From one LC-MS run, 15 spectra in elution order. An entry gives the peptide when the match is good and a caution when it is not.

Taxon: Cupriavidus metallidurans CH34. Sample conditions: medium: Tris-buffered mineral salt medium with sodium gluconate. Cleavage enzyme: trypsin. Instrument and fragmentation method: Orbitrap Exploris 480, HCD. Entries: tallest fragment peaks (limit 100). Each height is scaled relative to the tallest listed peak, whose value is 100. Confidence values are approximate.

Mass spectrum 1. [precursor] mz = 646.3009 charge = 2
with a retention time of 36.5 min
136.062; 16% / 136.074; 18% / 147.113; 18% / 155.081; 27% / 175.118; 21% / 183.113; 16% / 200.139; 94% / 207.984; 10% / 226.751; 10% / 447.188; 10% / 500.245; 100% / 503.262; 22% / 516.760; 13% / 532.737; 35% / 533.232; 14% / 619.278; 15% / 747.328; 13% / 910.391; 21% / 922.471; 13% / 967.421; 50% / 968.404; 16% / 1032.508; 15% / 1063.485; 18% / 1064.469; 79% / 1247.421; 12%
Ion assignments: Imm-Y (136.074); internal PG (155.081); y1 (175.118); a2 (200.139); y7-NH3++ (447.188); y4 (503.262); y9++ (532.737); y6 (747.328); y7 (910.391); y8 (967.421); y9 (1064.469)
Leading candidate: NIPGYEDAQQ(deam)R (confidence 55%) or NIPGYEDAQ(deam)QR (confidence 40%)
Positional isomers that this scan does not fully resolve.
Source protein: Exodeoxyribonuclease III (Xth) (xthA2, Q1LP51)
Organism: Cupriavidus metallidurans

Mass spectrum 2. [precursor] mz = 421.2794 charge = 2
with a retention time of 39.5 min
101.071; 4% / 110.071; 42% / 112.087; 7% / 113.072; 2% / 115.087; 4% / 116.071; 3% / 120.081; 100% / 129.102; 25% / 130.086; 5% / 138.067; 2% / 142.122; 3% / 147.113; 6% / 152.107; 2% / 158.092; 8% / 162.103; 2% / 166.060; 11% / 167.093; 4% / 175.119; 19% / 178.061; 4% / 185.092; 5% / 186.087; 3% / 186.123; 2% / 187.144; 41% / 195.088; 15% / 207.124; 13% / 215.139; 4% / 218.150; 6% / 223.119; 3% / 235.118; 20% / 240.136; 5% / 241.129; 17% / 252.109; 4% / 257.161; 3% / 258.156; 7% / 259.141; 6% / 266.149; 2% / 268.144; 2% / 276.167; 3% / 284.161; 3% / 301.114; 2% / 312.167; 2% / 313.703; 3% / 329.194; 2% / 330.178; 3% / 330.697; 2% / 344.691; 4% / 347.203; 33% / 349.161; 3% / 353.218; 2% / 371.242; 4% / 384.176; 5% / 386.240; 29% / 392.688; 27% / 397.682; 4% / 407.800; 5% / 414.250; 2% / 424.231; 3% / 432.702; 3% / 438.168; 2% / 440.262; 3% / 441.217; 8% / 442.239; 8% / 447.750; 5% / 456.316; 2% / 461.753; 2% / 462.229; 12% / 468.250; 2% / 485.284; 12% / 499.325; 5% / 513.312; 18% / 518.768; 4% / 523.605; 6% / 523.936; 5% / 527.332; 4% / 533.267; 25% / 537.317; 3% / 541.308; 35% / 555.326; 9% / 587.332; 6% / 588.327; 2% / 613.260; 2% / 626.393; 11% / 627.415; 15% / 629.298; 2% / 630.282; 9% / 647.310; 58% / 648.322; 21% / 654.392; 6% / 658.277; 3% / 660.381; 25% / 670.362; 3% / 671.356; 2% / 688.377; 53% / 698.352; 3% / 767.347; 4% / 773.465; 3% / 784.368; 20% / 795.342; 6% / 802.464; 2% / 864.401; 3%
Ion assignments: y1-H2O (129.102); y1-NH3 (130.086); y1 (147.113); a2 (187.144); b2 (215.139); y2 (218.150); y4 (386.240); b4 (456.316); y5 (499.325); y6 (627.415)
Leading candidate: TIKIPAAK (confidence 65%)

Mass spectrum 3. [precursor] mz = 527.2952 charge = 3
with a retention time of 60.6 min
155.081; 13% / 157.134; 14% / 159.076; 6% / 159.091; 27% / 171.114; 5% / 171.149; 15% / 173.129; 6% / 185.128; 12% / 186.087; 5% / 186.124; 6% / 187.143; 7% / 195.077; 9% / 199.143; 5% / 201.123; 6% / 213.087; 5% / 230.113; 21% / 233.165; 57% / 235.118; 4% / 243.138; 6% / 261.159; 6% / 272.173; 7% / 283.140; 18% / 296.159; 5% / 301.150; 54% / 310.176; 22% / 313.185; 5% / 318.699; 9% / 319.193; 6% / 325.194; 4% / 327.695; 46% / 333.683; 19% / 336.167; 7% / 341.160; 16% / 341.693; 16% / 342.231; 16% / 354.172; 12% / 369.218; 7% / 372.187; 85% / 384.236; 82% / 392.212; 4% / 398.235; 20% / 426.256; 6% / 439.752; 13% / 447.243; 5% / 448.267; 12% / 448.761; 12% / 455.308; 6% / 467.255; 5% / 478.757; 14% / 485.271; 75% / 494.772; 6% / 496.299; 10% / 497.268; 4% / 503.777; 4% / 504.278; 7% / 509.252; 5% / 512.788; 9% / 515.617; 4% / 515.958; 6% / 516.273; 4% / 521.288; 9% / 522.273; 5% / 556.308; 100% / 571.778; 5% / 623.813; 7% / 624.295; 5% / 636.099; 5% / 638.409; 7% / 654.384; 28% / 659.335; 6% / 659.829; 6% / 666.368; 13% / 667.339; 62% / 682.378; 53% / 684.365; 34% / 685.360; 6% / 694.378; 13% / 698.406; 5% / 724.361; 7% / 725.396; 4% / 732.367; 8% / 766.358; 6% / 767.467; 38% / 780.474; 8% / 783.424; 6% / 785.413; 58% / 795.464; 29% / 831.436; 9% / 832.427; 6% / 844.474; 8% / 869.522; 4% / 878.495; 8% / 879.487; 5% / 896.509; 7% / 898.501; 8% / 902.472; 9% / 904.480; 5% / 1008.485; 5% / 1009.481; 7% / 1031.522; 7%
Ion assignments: internal PG (155.081); internal AL-CO (157.134); Imm-W (159.091); internal AL (185.128); b2 (186.124); internal TQ (230.113); y5++ (243.138); y3-H2O (283.140); y3 (301.150); internal QAL (313.185); internal PGW (341.160); b6++ (341.693); y4 (372.187); b7++ (398.235); b8-H2O++ (439.752); b8++ (448.761); y5 (485.271); b5 (496.299); b9-H2O++ (503.777); b9-NH3++ (504.278); b9++ (512.788); precursor-H2O+++ (521.288); y6 (556.308); a6 (654.384); y7-NH3 (667.339); b6 (682.378); y7 (684.365); a7 (767.467); y8 (785.413); b7 (795.464); b8-H2O (878.495); b8-NH3 (879.487); b8 (896.509); y9 (898.501)
Leading candidate: GKRPGWLTQALAN(-nh3)GK (confidence 75%)

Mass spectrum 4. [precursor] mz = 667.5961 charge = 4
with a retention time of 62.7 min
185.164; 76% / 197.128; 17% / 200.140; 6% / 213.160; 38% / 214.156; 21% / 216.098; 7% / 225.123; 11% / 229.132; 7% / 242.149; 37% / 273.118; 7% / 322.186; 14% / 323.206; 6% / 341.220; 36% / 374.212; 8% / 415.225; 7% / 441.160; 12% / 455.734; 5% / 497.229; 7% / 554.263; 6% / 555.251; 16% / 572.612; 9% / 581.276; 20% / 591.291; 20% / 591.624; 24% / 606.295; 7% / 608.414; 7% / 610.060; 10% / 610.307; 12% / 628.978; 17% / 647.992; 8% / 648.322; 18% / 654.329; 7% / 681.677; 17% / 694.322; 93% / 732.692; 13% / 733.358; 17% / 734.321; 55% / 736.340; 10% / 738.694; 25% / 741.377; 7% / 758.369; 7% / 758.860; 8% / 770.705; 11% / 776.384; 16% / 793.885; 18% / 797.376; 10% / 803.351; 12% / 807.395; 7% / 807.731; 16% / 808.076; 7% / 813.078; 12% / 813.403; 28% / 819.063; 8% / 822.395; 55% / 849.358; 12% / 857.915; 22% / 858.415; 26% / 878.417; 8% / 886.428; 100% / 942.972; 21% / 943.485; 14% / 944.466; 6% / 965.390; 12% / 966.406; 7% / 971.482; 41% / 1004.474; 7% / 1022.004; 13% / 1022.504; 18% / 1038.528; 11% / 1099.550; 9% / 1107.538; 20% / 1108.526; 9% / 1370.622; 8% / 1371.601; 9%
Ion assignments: a2 (185.164); internal AK (200.140); b2 (213.160); internal LQ-CO (214.156); internal NT (216.098); y2-NH3 (229.132); internal LQ (242.149); internal GNT (273.118); b3-H2O (323.206); b3 (341.220); y3 (374.212); y10++ (581.276); y17+++ (591.291); y17+++ 13C (591.624); y18+++ (628.978); y19+++ (647.992); y19+++ 13C (648.322); y20+++ (681.677); y12++ (694.322); y6 (734.321); y22+++ (738.694); y13++ (758.369); y23+++ (776.384); y14++ (793.885); b24+++ (808.076); y15-H2O++ (813.403); y24+++ (819.063); y15++ (822.395); y7 (849.358); y16++ (857.915); y16++ 13C (858.415); y17++ (886.428); y18++ (942.972); y19++ (971.482); y20++ (1022.004); y20++ 13C (1022.504); b21-H2O++ (1038.528); y22++ (1107.538); y12-NH3 (1370.622)
Leading candidate: VLQLGNTGLGAGAKPEVGRN(deam)C(cam)AEQAR (confidence 98%)
Modifications: deamidation on N20 and carbamidomethylation on C21
Source protein: Cell division protein FtsZ (ftsZ, Q1LIN1)
Organism: Cupriavidus metallidurans
Residues the ladder does not order: V1-L2, G5-N6, P15-E16, V17-R19, C21-E23, A25-R26

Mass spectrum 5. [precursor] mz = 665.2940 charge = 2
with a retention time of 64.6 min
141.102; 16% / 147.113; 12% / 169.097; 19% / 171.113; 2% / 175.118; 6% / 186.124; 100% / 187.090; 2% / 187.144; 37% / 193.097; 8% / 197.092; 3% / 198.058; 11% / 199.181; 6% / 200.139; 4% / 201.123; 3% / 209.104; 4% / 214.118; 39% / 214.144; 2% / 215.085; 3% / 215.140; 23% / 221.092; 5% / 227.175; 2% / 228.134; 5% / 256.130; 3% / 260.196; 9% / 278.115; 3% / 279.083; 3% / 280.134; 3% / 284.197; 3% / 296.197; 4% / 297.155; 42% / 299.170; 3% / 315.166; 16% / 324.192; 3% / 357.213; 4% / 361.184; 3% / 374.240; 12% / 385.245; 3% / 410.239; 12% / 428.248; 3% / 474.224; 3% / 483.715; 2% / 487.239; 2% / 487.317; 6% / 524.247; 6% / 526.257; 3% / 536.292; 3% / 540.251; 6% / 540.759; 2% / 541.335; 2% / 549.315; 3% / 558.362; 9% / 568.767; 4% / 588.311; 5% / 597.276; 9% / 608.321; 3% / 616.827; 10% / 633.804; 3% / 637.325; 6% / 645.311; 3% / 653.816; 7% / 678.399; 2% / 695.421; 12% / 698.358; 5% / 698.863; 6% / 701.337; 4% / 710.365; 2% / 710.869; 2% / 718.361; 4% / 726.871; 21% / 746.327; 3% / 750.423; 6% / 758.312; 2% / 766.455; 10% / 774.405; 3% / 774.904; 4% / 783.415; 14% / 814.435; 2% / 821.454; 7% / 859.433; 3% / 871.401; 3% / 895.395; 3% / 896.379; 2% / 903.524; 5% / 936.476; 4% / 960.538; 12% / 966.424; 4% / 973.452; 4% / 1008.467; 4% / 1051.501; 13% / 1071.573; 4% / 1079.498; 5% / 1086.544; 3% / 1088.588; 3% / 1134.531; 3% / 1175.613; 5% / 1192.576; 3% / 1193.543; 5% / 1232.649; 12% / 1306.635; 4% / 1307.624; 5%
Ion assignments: y1 (175.118); b2-CH4SO (215.085); b2 (279.083); y3 (361.184); y4 (524.247); y9++ (526.257); y5 (637.325); y6 (750.423); y7 (821.454); y8 (936.476); y9 (1051.501)
Leading candidate: M(ox)MDDALLYGER (confidence 45%) or MM(ox)DDALLYGER (confidence 45%)
Positional isomers that this scan does not fully resolve.
Source protein: Glutamate and aspartate transporter subunit periplasmic-binding component of ABC superfamily (gltI, Q1LRE1)
Organism: Cupriavidus metallidurans

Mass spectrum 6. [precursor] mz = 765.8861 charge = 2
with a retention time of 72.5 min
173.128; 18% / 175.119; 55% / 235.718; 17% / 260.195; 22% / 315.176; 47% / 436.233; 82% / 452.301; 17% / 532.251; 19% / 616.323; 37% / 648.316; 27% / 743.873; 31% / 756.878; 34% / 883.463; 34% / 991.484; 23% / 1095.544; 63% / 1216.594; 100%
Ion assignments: y1 (175.119); b3 (315.176); y3 (436.233); y5 (648.316); precursor-H2O++ (756.878); b9 (883.463); b11 (1095.544); y11 (1216.594)
Leading candidate: ASRPEAAVTPDNFR (confidence 85%)
Modifications: none
Source protein: Oxidoreductase/alcolhol dehydrogenase (Rmet_1849, Q1LM98)
Organism: Cupriavidus metallidurans
Termini: one end was not made by the enzyme
Residues the ladder does not order: A1-R3, P4-T9, P10-D11, N12-F13

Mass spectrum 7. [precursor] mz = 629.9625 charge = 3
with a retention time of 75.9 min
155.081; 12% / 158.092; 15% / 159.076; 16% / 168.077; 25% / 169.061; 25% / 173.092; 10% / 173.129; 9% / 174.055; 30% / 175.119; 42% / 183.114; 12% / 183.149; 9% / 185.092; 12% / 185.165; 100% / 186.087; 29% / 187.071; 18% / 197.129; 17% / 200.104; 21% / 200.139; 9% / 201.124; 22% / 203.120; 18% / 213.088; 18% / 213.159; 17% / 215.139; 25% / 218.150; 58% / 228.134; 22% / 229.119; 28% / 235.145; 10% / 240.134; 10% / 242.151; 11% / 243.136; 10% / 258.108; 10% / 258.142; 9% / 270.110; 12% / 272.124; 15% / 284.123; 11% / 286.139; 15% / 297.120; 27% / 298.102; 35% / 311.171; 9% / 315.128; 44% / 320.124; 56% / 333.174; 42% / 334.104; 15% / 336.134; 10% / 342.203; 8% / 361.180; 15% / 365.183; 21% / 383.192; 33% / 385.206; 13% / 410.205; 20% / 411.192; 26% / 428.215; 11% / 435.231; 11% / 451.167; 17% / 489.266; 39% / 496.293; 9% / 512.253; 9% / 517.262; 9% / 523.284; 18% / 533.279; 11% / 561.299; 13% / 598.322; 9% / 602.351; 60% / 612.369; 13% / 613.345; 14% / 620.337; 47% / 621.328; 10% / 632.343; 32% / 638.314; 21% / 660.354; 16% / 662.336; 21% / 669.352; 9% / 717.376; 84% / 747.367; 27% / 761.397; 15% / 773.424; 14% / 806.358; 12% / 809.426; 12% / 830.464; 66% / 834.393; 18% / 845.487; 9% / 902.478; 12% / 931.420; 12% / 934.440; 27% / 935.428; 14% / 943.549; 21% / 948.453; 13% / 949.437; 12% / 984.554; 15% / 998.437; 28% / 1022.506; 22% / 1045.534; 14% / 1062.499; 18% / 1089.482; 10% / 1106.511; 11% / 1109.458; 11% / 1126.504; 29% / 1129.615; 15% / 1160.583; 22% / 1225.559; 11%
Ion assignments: no ion series assigned
Leading candidate: none found

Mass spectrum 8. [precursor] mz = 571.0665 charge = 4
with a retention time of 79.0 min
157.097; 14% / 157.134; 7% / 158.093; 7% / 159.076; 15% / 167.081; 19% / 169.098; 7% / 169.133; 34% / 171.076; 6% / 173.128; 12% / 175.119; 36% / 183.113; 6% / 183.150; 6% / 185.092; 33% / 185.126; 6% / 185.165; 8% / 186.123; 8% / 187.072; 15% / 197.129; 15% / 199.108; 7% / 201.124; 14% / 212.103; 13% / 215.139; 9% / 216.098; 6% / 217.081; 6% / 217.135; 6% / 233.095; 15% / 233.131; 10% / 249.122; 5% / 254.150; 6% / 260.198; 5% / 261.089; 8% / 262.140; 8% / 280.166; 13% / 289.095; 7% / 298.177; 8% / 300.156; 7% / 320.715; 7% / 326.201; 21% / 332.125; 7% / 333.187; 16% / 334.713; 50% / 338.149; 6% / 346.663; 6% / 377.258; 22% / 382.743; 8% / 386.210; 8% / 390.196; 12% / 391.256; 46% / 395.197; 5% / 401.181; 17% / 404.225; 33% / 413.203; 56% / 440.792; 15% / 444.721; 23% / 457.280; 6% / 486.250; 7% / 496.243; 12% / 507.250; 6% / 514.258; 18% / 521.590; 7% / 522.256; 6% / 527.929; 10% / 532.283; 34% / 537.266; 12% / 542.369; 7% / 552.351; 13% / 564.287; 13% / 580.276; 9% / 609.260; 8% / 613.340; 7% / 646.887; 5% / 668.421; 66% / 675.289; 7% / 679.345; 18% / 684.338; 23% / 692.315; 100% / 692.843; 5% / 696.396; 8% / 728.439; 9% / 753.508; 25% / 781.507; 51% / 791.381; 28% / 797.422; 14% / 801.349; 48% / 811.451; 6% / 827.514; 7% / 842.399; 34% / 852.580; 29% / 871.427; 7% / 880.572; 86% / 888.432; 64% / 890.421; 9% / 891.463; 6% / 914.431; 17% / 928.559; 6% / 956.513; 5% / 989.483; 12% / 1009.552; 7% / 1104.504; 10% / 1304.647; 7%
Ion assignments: internal PS-CO (157.097); y1-NH3 (158.093); internal AS (159.076); internal PS-H2O (167.081); internal VP-CO (169.133); internal SL-CO (173.128); y1 (175.119); internal SL-H2O (183.113); internal PS (185.092); internal VP (197.129); internal TP (199.108); internal SL (201.124); internal DT (217.081); internal PSL-H2O (280.166); internal C(cam)Q (289.095); internal PSL (298.177); b5-NH3++ (326.201); y3 (333.187); b5++ (334.713); y6-NH3++ (338.149); y6++ (346.663); b6-NH3++ (382.743); y4-H2O (386.210); b6++ (391.256); y4 (404.225); internal PSLD (413.203); b7++ (440.792); y8++ (444.721); y5 (532.283); b11++ (646.887); b5 (668.421); y6-NH3 (675.289); y6 (692.315); a6 (753.508); b6 (781.507); y7 (791.381); a7 (852.580); b7 (880.572); y8 (888.432); y9 (989.483); b18-H2O++ (1009.552); y10 (1104.504)
Leading candidate: RK(cam)VLNIVPSLDTPVC(cam)QASAR (confidence 50%) or (cam)-RKVLNIVPSLDTPVC(cam)QASAR (confidence 20%)
Positional isomers that this scan does not fully resolve.

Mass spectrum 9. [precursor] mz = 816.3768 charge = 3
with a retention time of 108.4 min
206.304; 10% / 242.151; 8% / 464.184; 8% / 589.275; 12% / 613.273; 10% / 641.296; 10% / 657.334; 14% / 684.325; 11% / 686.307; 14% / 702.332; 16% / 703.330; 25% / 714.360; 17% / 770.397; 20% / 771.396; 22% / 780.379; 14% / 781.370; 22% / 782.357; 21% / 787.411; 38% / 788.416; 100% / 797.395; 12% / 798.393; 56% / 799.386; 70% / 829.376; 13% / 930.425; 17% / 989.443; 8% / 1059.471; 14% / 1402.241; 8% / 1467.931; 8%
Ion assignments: y5 (657.334); b11-NH3++ (686.307); y6 (714.360); y7 (829.376); y8 (930.425); y9 (1059.471)
Leading candidate: EDWKTDPFQLQETN(deam)GYFTAR (confidence 90%)
Modifications: deamidation on N14
Source protein: Peptidase M20 dimerisation domain-containing protein (Rmet_3665, Q1LH39)
Organism: Cupriavidus metallidurans
Residues the ladder does not order: E1-Q11, Y16-R20

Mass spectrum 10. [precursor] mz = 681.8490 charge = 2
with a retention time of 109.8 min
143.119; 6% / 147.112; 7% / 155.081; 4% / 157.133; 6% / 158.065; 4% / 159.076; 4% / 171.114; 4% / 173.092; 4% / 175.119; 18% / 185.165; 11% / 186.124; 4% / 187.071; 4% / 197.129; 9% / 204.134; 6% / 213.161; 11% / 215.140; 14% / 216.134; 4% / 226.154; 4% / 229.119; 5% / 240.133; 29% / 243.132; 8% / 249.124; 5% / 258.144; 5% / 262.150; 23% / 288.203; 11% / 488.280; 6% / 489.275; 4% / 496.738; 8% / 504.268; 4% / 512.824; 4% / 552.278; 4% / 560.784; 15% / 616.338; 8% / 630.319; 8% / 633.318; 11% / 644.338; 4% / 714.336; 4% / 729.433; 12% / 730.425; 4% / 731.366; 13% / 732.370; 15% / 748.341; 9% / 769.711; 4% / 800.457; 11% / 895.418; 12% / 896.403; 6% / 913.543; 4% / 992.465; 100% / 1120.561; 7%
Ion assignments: y1 (175.119); a2 (215.140); internal KP (226.154); internal EK-H2O (240.133); b2 (243.132); internal EK (258.144); y2 (288.203); y8++ (496.738); y9-NH3++ (552.278); y9++ (560.784); y5 (633.318); y6 (748.341); y7 (895.418); y8 (992.465); y9 (1120.561)
Leading candidate: IEKPFDESELR (confidence 99%)
Modifications: none
Source protein: Two component transcriptional regulator, LuxR family (Rmet_1194, Q1LP46)
Organism: Cupriavidus metallidurans
Termini: one end was not made by the enzyme
Residues the ladder does not order: I1-E2, E7-E9

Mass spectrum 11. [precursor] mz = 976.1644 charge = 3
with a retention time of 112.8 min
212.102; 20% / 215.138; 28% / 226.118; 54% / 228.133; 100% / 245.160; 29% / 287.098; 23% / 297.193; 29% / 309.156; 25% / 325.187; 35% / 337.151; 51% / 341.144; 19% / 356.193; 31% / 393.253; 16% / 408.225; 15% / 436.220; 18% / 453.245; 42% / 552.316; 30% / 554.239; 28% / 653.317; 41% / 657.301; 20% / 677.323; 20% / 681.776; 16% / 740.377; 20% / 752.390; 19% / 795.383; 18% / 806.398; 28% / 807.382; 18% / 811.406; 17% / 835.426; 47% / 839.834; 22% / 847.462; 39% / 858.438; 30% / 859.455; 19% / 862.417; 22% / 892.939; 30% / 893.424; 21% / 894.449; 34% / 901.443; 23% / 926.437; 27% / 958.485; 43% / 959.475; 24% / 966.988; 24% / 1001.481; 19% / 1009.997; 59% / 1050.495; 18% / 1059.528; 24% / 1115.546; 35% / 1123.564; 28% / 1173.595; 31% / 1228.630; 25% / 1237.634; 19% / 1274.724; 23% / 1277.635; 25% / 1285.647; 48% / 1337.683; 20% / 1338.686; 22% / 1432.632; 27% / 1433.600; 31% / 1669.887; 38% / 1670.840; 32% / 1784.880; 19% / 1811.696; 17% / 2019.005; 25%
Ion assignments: internal PGA (226.118); b3 (228.133); internal VQP (325.187); b4 (356.193); y3 (393.253); b5-NH3 (436.220); b5 (453.245); internal PGAVQV (552.316); y7 (806.398); y15++ (835.426); y16++ (892.939); y18-NH3++ (1001.481); y18++ (1009.997); y19++ (1059.528); y20++ (1123.564); y11 (1228.630); y24++ (1285.647); y15 (1669.887); y16 (1784.880); y18 (2019.005)
Leading candidate: AGVQPGAVQVSFN(deam)GLDRPPLDNSPDFVK with an M+1 precursor (confidence 65%)

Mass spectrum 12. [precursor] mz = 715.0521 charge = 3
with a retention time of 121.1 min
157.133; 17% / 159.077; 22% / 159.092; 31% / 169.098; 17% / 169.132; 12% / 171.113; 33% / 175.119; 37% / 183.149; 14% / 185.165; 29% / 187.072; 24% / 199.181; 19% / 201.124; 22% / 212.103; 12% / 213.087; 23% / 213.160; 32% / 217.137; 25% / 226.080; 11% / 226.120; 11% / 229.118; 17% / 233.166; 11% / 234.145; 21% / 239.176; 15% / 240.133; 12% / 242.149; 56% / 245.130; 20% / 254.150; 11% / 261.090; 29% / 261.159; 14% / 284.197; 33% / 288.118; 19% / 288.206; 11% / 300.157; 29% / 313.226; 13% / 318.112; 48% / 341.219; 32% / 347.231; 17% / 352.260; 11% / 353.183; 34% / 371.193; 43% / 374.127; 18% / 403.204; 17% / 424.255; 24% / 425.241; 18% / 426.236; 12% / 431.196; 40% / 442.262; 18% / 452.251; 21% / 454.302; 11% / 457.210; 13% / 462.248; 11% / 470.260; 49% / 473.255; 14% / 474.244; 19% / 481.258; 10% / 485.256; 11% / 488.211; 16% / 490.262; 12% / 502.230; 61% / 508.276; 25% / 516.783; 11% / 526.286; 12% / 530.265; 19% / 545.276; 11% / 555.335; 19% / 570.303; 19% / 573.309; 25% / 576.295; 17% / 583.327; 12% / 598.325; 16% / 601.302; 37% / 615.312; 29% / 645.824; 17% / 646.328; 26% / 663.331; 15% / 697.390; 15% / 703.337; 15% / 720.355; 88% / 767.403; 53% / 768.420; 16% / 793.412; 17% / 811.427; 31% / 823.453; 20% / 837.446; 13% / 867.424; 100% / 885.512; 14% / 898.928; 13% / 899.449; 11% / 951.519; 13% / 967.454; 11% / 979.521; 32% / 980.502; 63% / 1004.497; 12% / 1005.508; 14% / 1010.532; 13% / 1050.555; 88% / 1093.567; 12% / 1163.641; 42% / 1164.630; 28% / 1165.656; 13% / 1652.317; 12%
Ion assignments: internal D(-h2o)GA (226.080); y2 (234.145); internal PAA (240.133); internal GAL (242.149); y3 (347.231); internal GSND (374.127); y4 (462.248); b11-H2O++ (481.258); b11++ (490.262); b12-H2O++ (516.783); b13-H2O++ (573.309); y5 (576.295); y6 (663.331); y7-NH3 (703.337); y7 (720.355); b9-H2O (793.412); b9 (811.427); y8 (867.424); a11 (951.519); b11 (979.521); y9 (980.502); b12 (1050.555); y10 (1093.567); b13 (1163.641); y11 (1164.630)
Leading candidate: KLD(-h2o)GALGSSPAAILFGSNDLSK (confidence 30%) or KLDGALGS(-h2o)SPAAILFGSNDLSK (confidence 25%) or KLDGALGSS(-h2o)PAAILFGSNDLSK (confidence 25%)
Positional isomers that this scan does not fully resolve.
Source protein: Outer-membrane lipoprotein carrier protein (lolA, Q1LQK4)
Organism: Cupriavidus metallidurans

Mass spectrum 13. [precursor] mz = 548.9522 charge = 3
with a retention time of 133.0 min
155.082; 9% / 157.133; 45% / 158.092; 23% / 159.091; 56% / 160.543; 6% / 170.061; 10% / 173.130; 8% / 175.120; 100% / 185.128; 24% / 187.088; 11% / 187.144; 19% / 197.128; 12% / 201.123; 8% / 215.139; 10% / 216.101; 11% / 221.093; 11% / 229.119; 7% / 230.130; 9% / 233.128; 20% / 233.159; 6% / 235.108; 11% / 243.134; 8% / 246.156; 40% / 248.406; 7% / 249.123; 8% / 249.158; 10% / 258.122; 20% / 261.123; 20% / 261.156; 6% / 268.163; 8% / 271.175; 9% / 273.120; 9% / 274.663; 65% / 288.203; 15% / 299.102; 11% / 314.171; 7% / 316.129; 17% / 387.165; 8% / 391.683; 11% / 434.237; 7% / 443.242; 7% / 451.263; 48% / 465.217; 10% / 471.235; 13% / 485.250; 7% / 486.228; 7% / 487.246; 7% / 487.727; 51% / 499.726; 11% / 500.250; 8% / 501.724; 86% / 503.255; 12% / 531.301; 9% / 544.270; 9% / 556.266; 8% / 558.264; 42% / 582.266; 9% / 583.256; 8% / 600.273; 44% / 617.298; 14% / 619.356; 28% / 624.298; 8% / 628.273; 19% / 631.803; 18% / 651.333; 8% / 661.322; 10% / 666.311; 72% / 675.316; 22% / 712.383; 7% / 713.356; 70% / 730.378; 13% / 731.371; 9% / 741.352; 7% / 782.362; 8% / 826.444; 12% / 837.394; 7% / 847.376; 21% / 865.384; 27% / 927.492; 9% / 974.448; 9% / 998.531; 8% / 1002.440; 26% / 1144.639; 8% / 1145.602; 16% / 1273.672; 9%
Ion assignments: no ion series assigned
Leading candidate: unidentified

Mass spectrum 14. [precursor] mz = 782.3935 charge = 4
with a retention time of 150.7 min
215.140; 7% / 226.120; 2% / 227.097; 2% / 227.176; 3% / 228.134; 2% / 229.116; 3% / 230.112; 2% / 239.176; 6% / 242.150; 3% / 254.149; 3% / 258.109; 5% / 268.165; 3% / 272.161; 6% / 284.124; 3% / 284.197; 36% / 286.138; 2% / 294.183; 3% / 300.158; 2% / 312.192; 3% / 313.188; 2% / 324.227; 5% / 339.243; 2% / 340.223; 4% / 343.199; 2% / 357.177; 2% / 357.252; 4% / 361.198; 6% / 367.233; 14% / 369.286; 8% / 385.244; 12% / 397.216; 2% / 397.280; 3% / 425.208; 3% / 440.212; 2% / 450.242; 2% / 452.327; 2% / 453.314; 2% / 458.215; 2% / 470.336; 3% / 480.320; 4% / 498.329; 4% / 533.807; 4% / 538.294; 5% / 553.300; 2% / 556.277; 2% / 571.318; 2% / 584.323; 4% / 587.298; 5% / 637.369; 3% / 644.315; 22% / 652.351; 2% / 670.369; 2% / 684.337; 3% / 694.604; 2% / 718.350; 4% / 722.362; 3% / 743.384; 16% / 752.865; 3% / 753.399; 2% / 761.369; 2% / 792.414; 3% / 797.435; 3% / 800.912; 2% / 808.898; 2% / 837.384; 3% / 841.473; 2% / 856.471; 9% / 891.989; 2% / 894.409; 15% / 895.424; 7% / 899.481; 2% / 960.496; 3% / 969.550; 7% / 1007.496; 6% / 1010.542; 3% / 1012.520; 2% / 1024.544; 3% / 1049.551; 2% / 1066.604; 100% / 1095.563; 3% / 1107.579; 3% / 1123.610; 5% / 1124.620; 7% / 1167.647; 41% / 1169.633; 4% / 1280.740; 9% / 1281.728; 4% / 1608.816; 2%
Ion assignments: b3 (242.150); b4 (343.199); b5-H2O (440.212); y4 (450.242); b6-H2O (553.300); b6 (571.318); b7 (670.369); y7 (722.362); y8 (837.384); y9 (894.409); y10 (1007.496)
Leading candidate: AGLTDIVIN(deam)HAWLGEQLESALGDGSQFGAR (confidence 80%) or AGLTDIVINHAWLGEQ(deam)LESALGDGSQFGAR (confidence 5%)
Source protein: Nucleoside-diphosphate-sugar pyrophosphorylase (Rmet_0433, Q1LRA7)
Organism: Cupriavidus metallidurans

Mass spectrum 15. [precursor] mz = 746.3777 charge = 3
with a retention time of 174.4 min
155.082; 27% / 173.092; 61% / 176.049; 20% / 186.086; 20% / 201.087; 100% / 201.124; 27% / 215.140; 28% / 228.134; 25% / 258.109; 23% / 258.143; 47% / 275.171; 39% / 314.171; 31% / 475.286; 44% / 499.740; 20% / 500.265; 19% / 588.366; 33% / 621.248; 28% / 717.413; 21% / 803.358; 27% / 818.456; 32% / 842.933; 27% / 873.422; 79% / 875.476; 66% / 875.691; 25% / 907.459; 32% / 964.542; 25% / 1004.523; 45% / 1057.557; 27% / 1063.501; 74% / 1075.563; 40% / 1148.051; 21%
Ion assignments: internal AE-CO (173.092); internal AE (201.087); internal VT (201.124); internal TL (215.140); internal VQ (228.134); internal AEG (258.109); y2-NH3 (258.143); y2 (275.171); y4 (475.286); y5 (588.366); b5 (621.248); y6 (717.413); b7-H2O (803.358); y7 (818.456); y8 (875.476); y9 (1004.523); y10-H2O (1057.557); b9 (1063.501); y10 (1075.563)
Leading candidate: VN(deam)ENYVTLEVAEGTEITVQK (confidence 60%) or VNEN(deam)YVTLEVAEGTEITVQK (confidence 30%)
Source protein: Sec translocon accessory complex subunit YajC (yajC, Q1LJ58)
Organism: Cupriavidus metallidurans